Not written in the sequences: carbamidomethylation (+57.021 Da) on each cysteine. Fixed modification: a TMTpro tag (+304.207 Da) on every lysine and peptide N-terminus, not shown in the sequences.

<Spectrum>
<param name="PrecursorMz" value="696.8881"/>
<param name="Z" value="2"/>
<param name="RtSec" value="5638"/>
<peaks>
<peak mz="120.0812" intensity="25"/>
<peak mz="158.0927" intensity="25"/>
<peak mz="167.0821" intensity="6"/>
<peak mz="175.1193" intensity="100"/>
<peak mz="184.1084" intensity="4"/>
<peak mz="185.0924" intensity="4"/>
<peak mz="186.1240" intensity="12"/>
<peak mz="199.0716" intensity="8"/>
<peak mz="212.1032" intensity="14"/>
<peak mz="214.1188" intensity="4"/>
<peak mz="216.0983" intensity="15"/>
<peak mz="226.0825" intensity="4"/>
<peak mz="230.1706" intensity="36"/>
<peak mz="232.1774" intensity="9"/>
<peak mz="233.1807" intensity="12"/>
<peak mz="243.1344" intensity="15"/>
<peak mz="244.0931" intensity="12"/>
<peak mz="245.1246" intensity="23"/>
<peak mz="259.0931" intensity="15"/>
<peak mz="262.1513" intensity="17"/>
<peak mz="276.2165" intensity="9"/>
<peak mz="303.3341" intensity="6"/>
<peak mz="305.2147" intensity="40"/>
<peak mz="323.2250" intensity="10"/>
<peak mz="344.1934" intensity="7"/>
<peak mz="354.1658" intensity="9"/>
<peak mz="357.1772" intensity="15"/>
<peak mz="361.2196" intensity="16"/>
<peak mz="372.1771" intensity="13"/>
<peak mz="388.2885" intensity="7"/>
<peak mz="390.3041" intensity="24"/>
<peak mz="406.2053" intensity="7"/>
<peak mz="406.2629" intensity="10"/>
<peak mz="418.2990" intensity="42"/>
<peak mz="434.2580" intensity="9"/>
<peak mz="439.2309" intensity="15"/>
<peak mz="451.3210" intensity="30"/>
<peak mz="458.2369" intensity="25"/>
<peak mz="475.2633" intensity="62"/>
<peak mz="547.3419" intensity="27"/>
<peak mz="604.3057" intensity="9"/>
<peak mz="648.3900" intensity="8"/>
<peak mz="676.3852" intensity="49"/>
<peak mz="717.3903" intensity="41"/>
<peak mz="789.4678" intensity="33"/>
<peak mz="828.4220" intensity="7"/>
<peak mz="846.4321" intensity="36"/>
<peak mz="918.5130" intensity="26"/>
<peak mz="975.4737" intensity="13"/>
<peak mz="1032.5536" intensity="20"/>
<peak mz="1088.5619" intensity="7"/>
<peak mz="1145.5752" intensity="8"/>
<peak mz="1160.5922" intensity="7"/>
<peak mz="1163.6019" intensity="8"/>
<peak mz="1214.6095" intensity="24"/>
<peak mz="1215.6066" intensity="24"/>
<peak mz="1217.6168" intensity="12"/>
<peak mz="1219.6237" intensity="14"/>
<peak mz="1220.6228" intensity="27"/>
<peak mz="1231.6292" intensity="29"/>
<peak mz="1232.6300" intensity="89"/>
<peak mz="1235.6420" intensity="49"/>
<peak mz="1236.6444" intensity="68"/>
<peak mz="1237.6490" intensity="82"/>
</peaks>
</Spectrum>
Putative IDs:
  LEELENVSR 0.99
Mods: only the fixed ones
Cleavages seen: 8 of 8
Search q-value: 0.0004
Protein's organism: Rattus norvegicus
Neutral mass: 1391.762 Da
Peak labels: 158.0927 (y1-NH3) | 175.1193 (y1) | 186.1240 (int. NV-CO) | 214.1188 (int. NV) | 216.0983 (int. EN-CO) | 226.0825 (int. EN-H2O) | 243.1344 (int. EL) | 244.0931 (int. EN) | 245.1246 (y2-NH3) | 259.0931 (int. EE) | 262.1513 (y2) | 305.2147 (intact tag) | 344.1934 (y3-NH3) | 354.1658 (int. EEL-H2O) | 357.1772 (int. LEN) | 361.2196 (y3) | 372.1771 (int. EEL) | 390.3041 (a1) | 418.2990 (b1) | 458.2369 (y4-NH3) | 475.2633 (y4) | 547.3419 (b2) | 604.3057 (y5) | 648.3900 (a3) | 676.3852 (b3) | 717.3903 (y6) | 789.4678 (b4) | 828.4220 (y7-H2O) | 846.4321 (y7) | 918.5130 (b5) | 975.4737 (y8) | 1032.5536 (b6)

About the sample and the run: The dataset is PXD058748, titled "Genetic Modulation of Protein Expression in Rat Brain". Source organism: Rattus norvegicus. Conditions of this sample: material: whole brain. Digested with trypsin. Fragmentation: HCD; instrument: Orbitrap Fusion.